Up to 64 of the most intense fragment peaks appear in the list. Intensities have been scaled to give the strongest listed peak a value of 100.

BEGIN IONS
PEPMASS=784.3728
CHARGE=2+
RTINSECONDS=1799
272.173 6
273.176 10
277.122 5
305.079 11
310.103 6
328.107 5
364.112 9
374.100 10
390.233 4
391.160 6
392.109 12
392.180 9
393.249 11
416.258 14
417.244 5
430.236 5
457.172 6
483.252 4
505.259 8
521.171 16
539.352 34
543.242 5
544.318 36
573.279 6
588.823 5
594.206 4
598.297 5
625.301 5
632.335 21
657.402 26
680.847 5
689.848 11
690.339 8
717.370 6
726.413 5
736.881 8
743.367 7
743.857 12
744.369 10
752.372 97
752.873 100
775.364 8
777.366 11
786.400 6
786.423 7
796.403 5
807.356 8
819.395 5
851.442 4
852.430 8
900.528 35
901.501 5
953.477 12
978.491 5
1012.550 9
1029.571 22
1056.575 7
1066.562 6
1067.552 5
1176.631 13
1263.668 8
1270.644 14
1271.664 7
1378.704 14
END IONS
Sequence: [Acetyl]-M[Oxidation]DSFEDKLQQLR
Assignment confidence: almost certain, 99%
Other contenders: none in contention
Modifications: acetylation on the N-terminus and oxidation on M1
Formula: C66H106N18O24S
Calculated mass: 1566.7348 Da
Precursor error: -2.4 ppm
Backbone bonds with an ion: 9 of 11
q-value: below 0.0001
Protein match: Aldehyde dehydrogenase family 3 member B1 (Aldh3b1, Q80VQ0)
Location: 1-12
Precursor neutral mass: 1566.731 Da
Residues the ladder does not order: Q10-R12
Annotated peaks: {"305.079": "b(2)", "364.112": "a(3)", "374.100": "b(3)-H2O", "392.109": "b(3)", "393.249": "y(6)++", "416.258": "y(3)", "521.171": "b(4)-H2O", "544.318": "y(4)", "588.823": "y(9)++", "632.335": "y(10)++", "657.402": "y(5)", "680.847": "y(11)-H2O++", "689.848": "y(11)++", "752.372": "precursor-CH4SO++", "752.873": "precursor-CH4SO++ isotope", "775.364": "precursor-H2O++", "900.528": "y(7)", "1012.550": "y(8)-NH3", "1029.571": "y(8)", "1176.631": "y(9)", "1263.668": "y(10)", "1378.704": "y(11)"}

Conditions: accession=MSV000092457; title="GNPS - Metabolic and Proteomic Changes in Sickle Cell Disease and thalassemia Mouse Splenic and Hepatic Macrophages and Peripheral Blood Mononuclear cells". Organism: Mus musculus. Conditions of this sample: material: spleen macrophages; health: beta-thalassemia; genotype: Hbbth3/+ (heterozygous beta1/beta2 globin deletion). The sample was digested using trypsin. The data come from timsTOF Pro 2.